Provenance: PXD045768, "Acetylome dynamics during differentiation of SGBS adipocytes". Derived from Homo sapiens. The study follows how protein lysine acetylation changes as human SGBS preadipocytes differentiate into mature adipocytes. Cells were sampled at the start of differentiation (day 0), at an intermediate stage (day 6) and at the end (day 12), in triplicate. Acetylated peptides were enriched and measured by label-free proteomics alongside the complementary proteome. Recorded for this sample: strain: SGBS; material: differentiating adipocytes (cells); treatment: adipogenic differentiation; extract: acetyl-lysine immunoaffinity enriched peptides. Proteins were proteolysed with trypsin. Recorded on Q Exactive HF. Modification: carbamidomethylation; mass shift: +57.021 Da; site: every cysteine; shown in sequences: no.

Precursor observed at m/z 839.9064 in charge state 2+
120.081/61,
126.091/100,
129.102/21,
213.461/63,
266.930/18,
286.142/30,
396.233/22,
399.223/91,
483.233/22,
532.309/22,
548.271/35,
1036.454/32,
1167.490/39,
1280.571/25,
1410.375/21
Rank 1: IDK(ac)LMIEMDGTENK
Confidence: 85%
Mods: acetylation on K3
Formula: C70H119N17O26S2
Calculated monoisotopic mass: 1677.7954 Da
Mass error: +1.7 ppm
Bonds covered: 4 of 13
Source protein: Alpha-enolase (ENO1, P06733)
Residues: 90-103
Residues the ladder does not order: I1-K3, I6-D9, G10-K14
Ions assigned: 126.091: imm K(ac)-NH3, 399.223: b3, 1167.490: y10, 548.271: y5, 1036.454: y9, 1280.571: y11, 129.102: y1-H2O